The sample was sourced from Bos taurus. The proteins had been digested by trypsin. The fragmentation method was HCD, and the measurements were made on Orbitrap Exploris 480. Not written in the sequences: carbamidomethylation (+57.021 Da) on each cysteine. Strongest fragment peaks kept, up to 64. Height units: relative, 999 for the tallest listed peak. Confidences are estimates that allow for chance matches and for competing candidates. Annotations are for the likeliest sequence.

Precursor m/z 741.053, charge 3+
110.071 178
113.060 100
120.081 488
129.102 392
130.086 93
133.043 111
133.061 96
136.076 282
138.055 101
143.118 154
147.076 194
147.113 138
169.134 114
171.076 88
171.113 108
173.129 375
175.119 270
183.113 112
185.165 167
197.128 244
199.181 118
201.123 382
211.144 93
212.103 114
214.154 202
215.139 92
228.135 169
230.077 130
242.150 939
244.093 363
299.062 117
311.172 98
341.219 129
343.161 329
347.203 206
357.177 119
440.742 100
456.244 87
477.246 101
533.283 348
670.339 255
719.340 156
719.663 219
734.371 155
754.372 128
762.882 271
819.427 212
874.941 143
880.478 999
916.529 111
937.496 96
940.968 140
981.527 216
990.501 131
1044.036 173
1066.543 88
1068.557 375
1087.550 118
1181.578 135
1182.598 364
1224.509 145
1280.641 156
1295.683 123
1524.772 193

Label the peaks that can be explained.
175.119 y1
347.203 y3
533.283 y4
670.339 y5
880.478 y7
440.742 y7 2+
981.527 y8
1068.557 y9
1182.598 y10
1295.683 y11
734.371 y13 2+
762.882 y14 2+
819.427 y15 2+
940.968 y17 2+
990.501 y18 2+
242.150 b3
341.219 b4
456.244 b5
754.372 y14-NH3 2+
874.941 y16-NH3 2+
214.154 a3
143.118 internal-LG-CO
171.113 internal-LG
211.144 internal-PL
228.135 internal-LN
230.077 internal-GGD
244.093 internal-DQ
343.161 internal-VDQ
357.177 internal-DQL
110.071 Imm-H

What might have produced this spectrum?
GAIVDQLGGDLNSTPLHWATR
Conf.: secure, 99%

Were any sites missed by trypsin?
None.

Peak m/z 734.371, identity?
m/z 734.371: y13 2+, the last 13 residues (GDLNSTPLHWATR), charge 2+.

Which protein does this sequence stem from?
Palmitoyltransferase (ZDHHC17, E1BJK1), residues 113 to 133.